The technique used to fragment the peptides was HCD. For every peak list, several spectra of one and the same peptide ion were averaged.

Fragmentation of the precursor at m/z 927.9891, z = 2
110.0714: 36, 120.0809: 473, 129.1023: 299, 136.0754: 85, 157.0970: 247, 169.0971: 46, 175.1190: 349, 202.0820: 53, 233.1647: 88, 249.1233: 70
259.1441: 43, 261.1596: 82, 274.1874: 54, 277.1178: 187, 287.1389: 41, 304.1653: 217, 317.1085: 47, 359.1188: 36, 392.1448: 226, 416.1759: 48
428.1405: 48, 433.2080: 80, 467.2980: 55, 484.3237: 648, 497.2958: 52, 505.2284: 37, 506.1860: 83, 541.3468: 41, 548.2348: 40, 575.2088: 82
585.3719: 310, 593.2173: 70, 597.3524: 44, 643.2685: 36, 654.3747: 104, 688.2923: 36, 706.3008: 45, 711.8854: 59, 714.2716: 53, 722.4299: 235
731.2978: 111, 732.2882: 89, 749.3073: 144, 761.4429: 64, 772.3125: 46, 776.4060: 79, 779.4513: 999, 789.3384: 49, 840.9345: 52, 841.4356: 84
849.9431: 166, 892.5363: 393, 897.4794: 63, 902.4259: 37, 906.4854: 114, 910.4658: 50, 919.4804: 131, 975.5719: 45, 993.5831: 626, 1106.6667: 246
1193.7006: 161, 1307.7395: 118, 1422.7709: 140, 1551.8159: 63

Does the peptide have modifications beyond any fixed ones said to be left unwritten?
Reportable modification: yes; carbamylation on the N-terminus.

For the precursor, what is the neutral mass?
It comes to 1853.964 Da, via (m/z − 1.00728) × 2.

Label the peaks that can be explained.
immonium H (110.0714), immonium F (120.0809), a1 (129.1023), b1 (157.0970), y1 (175.1190), internal-NS (202.0820), internal-FE-CO (249.1233), y2 (274.1874), internal-FE (277.1178), b2 (304.1653), internal-DNS (317.1085), internal-EDN (359.1188), internal-FED (392.1448), b3 (433.2080), y4-NH3 (467.2980), y4 (484.3237), y9++ (497.2958), internal-FEDN (506.1860), b4 (548.2348), y5 (585.3719), y11++ (597.3524), y12++ (654.3747), y13++ (711.8854), y6 (722.4299), b6-H2O (731.2978), b6-NH3 (732.2882), b6 (749.3073), y7-H2O (761.4429), y14++ (776.4060), y7 (779.4513), b15++ (840.9345), y15-NH3++ (841.4356), y15++ (849.9431), y8 (892.5363), parent-NH3++ (919.4804), y9-H2O (975.5719), y9 (993.5831), y10 (1106.6667), y11 (1193.7006), y12 (1307.7395), y13 (1422.7709), y14 (1551.8159)

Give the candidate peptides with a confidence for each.
  [Carbamyl]-IFEDNSLTIGHTPLVR	very strong

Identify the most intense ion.
Identity of m/z 779.4513: y7 - the last 7 residues (GHTPLVR), charge 1+.

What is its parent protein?
Cysteine synthase A (cysK, P0ABK5), residues 4 to 19.